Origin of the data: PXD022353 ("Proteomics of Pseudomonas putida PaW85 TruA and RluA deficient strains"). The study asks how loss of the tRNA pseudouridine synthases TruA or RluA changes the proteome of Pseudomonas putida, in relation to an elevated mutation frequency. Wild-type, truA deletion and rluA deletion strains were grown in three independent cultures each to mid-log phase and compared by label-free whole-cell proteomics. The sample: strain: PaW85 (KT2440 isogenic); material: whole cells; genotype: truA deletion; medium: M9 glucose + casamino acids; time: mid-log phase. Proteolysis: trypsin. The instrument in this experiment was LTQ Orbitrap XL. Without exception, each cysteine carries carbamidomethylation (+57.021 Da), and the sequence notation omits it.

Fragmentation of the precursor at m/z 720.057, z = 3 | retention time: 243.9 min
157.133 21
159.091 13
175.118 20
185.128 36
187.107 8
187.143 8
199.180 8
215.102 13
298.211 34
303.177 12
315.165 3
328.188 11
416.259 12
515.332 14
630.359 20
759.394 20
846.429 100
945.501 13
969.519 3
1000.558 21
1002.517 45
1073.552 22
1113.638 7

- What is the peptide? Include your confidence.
  ALLISNIAGTMAGVSEDVIQR
Confidence: almost certain, 99%

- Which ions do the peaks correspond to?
  157.133 -> a2; 175.118 -> y1; 185.128 -> b2; 187.107 -> internal VS; 215.102 -> internal DV; 298.211 -> b3; 303.177 -> y2; 315.165 -> internal ISN; 328.188 -> internal DVI; 416.259 -> y3; 515.332 -> y4; 630.359 -> y5; 759.394 -> y6; 846.429 -> y7; 945.501 -> y8; 1002.517 -> y9; 1073.552 -> y10

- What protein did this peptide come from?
  Catalase (katA, Q88QK9), residues 434 to 454.

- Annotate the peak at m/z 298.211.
  For m/z 298.211, the assignment is b3: the first 3 residues (ALL), charge 1+.

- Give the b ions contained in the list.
  b2 and b3.